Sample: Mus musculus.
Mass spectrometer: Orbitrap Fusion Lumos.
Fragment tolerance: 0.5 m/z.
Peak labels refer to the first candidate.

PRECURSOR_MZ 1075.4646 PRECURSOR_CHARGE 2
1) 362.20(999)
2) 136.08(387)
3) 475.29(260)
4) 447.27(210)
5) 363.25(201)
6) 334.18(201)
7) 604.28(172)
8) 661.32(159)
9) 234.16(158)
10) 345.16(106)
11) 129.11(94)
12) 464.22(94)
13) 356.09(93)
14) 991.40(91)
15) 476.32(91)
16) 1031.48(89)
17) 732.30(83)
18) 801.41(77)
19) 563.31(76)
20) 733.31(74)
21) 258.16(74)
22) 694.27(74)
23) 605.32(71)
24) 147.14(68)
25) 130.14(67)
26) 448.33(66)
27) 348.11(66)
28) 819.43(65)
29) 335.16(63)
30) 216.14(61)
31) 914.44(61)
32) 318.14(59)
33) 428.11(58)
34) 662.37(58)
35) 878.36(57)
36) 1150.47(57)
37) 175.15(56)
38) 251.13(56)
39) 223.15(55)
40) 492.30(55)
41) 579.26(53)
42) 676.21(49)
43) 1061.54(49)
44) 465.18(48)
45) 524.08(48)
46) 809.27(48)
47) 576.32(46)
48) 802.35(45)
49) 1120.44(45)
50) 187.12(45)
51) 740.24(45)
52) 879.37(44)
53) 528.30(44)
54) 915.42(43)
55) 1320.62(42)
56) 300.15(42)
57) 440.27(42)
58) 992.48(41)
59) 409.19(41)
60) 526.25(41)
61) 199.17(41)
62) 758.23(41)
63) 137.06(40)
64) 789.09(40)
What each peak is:
129.11	y1-H2O
147.14	y1
216.14	y2-H2O
234.16	y2
334.18	a3
345.16	b3-NH3 or y3-H2O
362.20	b3
447.27	a4
464.22	y4
475.29	b4
476.32	b4 iso1
576.32	a5
579.26	y5
604.28	b5
605.32	b5 iso1
661.32	b6
662.37	b6 iso1
676.21	y6-H2O
694.27	y6
732.30	b7
801.41	b8-H2O
809.27	y7
819.43	b8
878.36	y8-H3PO4
991.40	y9-H3PO4
992.48	y9-H3PO4 iso1
1061.54	b10
1120.44	y10-H3PO4
1320.62	y12-H3PO4
Possible sequences: {"[-17.0265]-QLHIEGASLELS[+79.9663]DDDTESK": "99%"}
Modified residues: cyclisation to pyroglutamate on the N-terminus and phosphorylation on S12
Intensity explained: 60%
Cleavages seen: 13 of 18
Source protein: Myosin-10 (Myh10, Q61879)
Residues: 1945-1963
Organism: Mus musculus
Residues the ladder does not order: Q1-H3, L9-E10, L11-S12, T16-E17